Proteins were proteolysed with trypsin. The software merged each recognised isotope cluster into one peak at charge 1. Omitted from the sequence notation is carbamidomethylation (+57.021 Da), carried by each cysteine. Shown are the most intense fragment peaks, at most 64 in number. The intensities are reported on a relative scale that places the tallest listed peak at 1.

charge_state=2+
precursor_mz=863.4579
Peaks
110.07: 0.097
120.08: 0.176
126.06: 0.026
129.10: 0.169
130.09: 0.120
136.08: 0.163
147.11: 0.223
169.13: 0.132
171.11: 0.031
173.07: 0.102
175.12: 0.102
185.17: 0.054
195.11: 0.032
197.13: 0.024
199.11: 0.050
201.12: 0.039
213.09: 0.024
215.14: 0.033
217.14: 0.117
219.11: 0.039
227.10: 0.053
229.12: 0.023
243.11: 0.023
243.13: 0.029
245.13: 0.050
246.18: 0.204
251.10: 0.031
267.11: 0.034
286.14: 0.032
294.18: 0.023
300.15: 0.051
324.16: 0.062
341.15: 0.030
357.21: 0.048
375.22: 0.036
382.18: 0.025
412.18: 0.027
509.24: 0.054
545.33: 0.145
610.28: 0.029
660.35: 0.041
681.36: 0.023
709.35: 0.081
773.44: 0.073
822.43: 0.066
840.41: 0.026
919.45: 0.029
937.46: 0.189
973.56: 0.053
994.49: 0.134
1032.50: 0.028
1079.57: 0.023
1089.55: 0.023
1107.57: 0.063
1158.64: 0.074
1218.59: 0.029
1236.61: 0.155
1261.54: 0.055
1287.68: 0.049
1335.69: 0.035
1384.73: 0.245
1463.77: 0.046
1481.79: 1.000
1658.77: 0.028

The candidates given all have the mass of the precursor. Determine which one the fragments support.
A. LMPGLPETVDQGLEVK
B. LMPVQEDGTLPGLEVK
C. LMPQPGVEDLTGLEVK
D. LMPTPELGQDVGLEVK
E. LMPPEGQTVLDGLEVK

Best fit: E

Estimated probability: 0.99
Peak identities: 129.10 (y1-H2O) | 130.09 (y1-NH3) | 147.11 (y1) | 171.11 (int(GL)) | 195.11 (int(PP)) | 199.11 (int(PE-CO)) | 201.12 (int(TV)) | 215.14 (int(LE-CO)) | 217.14 (a2) | 227.10 (int(PE)) | 229.12 (int(LD)) | 243.13 (int(LE)) | 245.13 (b2) | 246.18 (y2) | 286.14 (int(LDG)) | 300.15 (int(GLE)) | 324.16 (int(PPE)) | 357.21 (y3-H2O) | 375.22 (y3) | 412.18 (int(PEGQ)) | 509.24 (int(PPEGQ)) | 545.33 (y5) | 610.28 (int(PPEGQT)) | 660.35 (y6) | 773.44 (y7) | 973.56 (y9) | 1158.64 (y11) | 1287.68 (y12) | 1384.73 (y13) | 1463.77 (y14-H2O) | 1481.79 (y14)